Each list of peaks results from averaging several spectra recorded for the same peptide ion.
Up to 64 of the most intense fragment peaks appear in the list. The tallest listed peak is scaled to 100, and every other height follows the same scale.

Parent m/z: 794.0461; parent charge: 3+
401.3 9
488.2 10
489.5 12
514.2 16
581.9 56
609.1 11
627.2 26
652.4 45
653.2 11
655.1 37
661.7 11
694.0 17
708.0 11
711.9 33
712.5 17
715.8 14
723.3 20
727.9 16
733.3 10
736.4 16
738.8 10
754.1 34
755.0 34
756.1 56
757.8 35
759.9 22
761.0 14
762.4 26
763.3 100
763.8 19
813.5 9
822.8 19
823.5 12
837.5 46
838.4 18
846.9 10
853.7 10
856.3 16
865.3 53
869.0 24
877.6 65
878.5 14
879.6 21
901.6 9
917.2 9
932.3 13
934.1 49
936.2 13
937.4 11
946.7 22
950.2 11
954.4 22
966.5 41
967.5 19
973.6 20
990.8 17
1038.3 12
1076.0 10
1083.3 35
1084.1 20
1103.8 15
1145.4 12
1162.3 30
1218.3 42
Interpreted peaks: y(5) 652.4, y(6) 723.3, y(7) 837.5, y(8) 966.5, y(10) 1162.3, y(10) 2+ 581.9, y(11) 2+ 655.1, y(12) 2+ 712.5, y(15) 2+ 877.6, y(16) 2+ 934.1, y(17) 2+ 990.8, y(18) 2+ 1083.3, b(4) 514.2, b(5) 627.2, b(10) 1218.3, b(12) 2+ 708.0, b(15) 2+ 865.3, b(13)-H2O 2+ 763.3, y(13) 2+ or b(6) 756.1, y(7) 13C 838.4, y(8) 13C 967.5
Possible peptides:
1) TLWLIENSNM[+15.9949]PVENAYDQAR: 99%
Molecular formula: C103H158N28O35S | Theoretical neutral mass: 2379.1165 Da | Cleavages seen: 11 of 19 | Taxon: Schizosaccharomyces pombe

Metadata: Species: Schizosaccharomyces pombe. Fragmentation was carried out by CID. Fragment m/z values are accurate only to about 0.5.